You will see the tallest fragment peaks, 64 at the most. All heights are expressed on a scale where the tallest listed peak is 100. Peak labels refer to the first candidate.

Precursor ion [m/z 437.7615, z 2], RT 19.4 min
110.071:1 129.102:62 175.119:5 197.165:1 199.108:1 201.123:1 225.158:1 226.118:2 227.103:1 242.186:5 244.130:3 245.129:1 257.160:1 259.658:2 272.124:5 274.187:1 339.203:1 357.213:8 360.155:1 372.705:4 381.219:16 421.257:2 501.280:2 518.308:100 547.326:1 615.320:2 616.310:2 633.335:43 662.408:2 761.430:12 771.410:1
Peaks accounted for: {"175.119": "y1", "274.187": "y2", "421.257": "y3", "518.308": "y4", "259.658": "y4^2", "633.335": "y5", "761.430": "y6", "381.219": "y6^2", "242.186": "b2", "357.213": "b3", "257.160": "y2-NH3", "501.280": "y4-NH3", "615.320": "y5-H2O", "616.310": "y5-NH3", "372.705": "y6-NH3^2", "225.158": "b2-NH3", "339.203": "b3-H2O", "244.130": "internal-KD", "245.129": "internal-PF", "360.155": "internal-DPF"}
Proposed sequence: IKDPFVR (prob. 99%)
Elemental formula: C41H67N11O10 | Precursor mass error: +1.4 ppm | Explained intensity: 73% | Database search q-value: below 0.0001 | Source protein: Putative lipoprotein (Amuc_2001, B2UP41) | Residues: 124-130 | Taxon: Akkermansia muciniphila | Order not shown by the fragments: none

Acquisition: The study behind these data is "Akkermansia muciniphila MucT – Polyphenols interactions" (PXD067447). Organism(s): Akkermansia muciniphila ATCC BAA-835. Experimental condition: strain: MucT (ATCC BAA-835); material: cells; medium: basal medium; treatment: vehicle control; time: 12 h. Proteins were digested with trypsin. Instrument: Orbitrap Exploris 480 (fragmentation by HCD).